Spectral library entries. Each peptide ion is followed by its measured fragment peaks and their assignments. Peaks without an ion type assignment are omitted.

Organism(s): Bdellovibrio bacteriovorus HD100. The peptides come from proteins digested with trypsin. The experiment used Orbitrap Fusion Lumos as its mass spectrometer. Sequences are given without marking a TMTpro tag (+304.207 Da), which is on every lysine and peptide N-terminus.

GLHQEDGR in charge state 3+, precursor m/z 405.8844
110.07: 64 [H immonium]
232.14: 56 [y2]
347.17: 21 [y3]
362.24: 61 [b1]
371.17: 21 [y6(2+)]
447.32: 67 [a2]
475.32: 100 [b2]
476.21: 39 [y4]
587.24: 44 [y5-NH3]
604.27: 45 [y5]
612.38: 20 [b3]
741.33: 20 [y6]
Confidence: high

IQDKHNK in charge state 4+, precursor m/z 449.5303
110.07: 60 [H immonium]
305.21: 65 [tag ion]
351.71: 15 [y3(2+)]
418.30: 31 [b1]
451.32: 73 [y1]
547.35: 100 [b4(2+)]
565.36: 57 [y2]
615.87: 8 [b5(2+)]
661.38: 45 [b3]
702.42: 13 [y3]
Confidence: high

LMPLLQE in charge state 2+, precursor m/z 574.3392
148.06: 3 [y1]
183.15: 3 [int PL-CO]
211.14: 4 [int PL]
242.15: 8 [int LQ]
258.11: 35 [y2-H2O]
259.09: 19 [y2-NH3]
276.12: 8 [y2]
305.21: 4 [tag ion]
324.23: 1 [int PLL]
372.18: 3 [y3-NH3]
389.20: 1 [y3]
390.30: 8 [a1]
418.30: 44 [b1]
452.29: 1 [int PLLQ]
521.34: 4 [a2]
549.34: 100 [b2]
646.39: 8 [b3]
731.48: 22 [a4]
759.47: 63 [b4]
844.56: 3 [a5]
872.56: 8 [b5]
Confidence: high

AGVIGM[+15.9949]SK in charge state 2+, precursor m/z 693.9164
305.21: 8 [tag ion]
348.26: 4 [a1]
376.25: 10 [b1]
433.27: 7 [b2]
451.32: 8 [y1]
504.35: 10 [a3]
532.34: 19 [b3]
538.35: 6 [y2]
617.43: 4 [a4]
621.39: 4 [y3-CH4SO]
645.42: 14 [b4]
661.92: 100 [p-CH4SO(2+)]
678.41: 15 [y4-CH4SO]
702.44: 6 [b5]
742.40: 7 [y4]
785.48: 2 [b6-CH4SO]
791.49: 10 [y5-CH4SO]
855.49: 3 [y5]
872.52: 2 [b7-CH4SO]
947.58: 8 [y7-CH4SO]
Confidence: high